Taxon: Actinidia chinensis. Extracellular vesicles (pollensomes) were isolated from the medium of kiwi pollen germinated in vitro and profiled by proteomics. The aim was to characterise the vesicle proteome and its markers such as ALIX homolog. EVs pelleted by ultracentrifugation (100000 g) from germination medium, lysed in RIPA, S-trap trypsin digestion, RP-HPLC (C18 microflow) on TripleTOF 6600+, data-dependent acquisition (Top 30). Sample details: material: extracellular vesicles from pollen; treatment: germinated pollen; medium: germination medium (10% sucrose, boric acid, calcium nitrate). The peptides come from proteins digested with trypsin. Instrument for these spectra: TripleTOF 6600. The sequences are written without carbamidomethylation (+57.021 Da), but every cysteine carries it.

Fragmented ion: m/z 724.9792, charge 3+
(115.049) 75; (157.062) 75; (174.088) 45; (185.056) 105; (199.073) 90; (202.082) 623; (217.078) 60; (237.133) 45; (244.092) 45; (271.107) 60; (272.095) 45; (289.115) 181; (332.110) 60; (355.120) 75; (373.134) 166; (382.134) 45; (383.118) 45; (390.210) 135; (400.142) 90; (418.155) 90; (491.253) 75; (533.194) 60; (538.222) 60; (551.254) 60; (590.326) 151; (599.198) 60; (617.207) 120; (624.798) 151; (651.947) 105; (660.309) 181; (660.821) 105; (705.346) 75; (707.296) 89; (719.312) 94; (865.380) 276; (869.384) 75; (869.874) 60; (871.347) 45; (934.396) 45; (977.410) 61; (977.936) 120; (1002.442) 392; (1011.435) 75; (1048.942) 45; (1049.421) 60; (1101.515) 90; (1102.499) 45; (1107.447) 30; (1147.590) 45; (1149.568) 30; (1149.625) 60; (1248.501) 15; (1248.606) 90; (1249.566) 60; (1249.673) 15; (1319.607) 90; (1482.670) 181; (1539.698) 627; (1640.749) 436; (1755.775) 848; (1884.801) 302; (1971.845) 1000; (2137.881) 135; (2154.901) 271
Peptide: SNSEDTGYAFVHCDVTGTGR
Reliability: 99%
Mods: only the fixed ones; Elemental formula: C89H133N27O35S; Calculated monoisotopic mass: 2171.9178 Da; Share of listed intensity explained: 75%; Bond coverage: 15 of 19; From protein: Pectinesterase (CEY00_Acc02758, A0A2R6RR27); Organism: Actinidia chinensis; Precursor neutral mass: 2171.916 Da
Fragment assignments:
m/z 174.088: a2
m/z 185.056: b2-NH3
m/z 202.082: b2
m/z 237.133: internal-VH
m/z 271.107: b3-H2O
m/z 289.115: b3
m/z 332.110: internal-SED
m/z 390.210: y4
m/z 400.142: b4-H2O
m/z 418.155: b4
m/z 491.253: y5
m/z 533.194: b5
m/z 551.254: y10^2
m/z 590.326: y6
m/z 617.207: b6-NH3
m/z 624.798: y11^2
m/z 660.309: y12^2
m/z 705.346: y7
m/z 719.312: precursor-NH3^3
m/z 865.380: y8
m/z 869.384: y16-H2O^2
m/z 869.874: y16-NH3^2
m/z 934.396: y17-NH3^2
m/z 977.410: y18-H2O^2
m/z 1002.442: y9
m/z 1101.515: y10
m/z 1319.607: y12
m/z 1482.670: y13
m/z 1539.698: y14
m/z 1640.749: y15
m/z 1755.775: y16
m/z 1884.801: y17
m/z 1971.845: y18